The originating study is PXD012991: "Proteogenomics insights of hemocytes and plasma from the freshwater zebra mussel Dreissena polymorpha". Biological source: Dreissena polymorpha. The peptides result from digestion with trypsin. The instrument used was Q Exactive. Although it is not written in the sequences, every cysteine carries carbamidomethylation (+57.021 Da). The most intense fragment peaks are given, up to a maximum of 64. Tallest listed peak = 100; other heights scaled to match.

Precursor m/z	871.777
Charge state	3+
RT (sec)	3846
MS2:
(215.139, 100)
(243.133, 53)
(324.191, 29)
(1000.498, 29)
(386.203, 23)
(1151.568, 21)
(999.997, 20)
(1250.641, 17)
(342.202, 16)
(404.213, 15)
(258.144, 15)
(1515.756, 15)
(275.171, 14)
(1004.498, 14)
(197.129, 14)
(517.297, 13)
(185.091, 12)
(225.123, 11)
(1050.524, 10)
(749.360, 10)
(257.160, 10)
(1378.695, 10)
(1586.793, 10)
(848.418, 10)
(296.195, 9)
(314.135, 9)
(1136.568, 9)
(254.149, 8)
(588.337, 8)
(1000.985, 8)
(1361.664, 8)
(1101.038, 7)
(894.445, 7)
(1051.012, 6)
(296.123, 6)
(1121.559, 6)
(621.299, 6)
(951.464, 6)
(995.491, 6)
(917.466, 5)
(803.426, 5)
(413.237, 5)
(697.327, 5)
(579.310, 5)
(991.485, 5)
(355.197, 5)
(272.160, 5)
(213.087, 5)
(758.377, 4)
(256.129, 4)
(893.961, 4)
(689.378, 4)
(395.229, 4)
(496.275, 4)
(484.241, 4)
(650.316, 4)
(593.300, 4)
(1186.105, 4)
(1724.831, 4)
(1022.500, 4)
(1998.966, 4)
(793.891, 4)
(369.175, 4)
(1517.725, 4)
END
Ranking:
1. EIVATTPDTVAHQVFSNNTAIEQK [0.99]
Modifications: none
Elemental formula: C113H181N31O40
Calculated mass: 2612.3082 Da
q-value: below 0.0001
Order not shown by the fragments: E1-I2, T9-V10, Q23-K24
Fragment annotation: 275.171 [y2+]; 404.213 [y3+]; 517.297 [y4+]; 588.337 [y5+]; 689.378 [y6+]; 803.426 [y7+]; 917.466 [y8+]; 1004.498 [y9+]; 1151.568 [y10+]; 1250.641 [y11+]; 1378.695 [y12+]; 1515.756 [y13+]; 758.377 [y13++]; 1586.793 [y14+]; 793.891 [y14++]; 893.961 [y16++]; 951.464 [y17++]; 1998.966 [y18+]; 999.997 [y18++]; 1050.524 [y19++]; 1101.038 [y20++]; 1136.568 [y21++]; 1186.105 [y22++]; 243.133 [b2+]; 342.202 [b3+]; 413.237 [b4+]; 257.160 [y2-H2O+]; 258.144 [y2-NH3+]; 386.203 [y3-H2O+]; 1361.664 [y12-NH3+]; 991.485 [y18-NH3++]; 225.123 [b2-H2O+]; 324.191 [b3-H2O+]; 395.229 [b4-H2O+]; 496.275 [b5-H2O+]; 215.139 [a2+]; 185.091 [int. PD-CO]; 213.087 [int. PD]; 254.149 [int. VAT-H2O]; 272.160 [int. VAT]; 296.123 [int. TPD-H2O]; 314.135 [int. TPD]; 484.241 [int. PDTVA]; 621.299 [int. PDTVAH]; 1000.498 [y18++ 13C]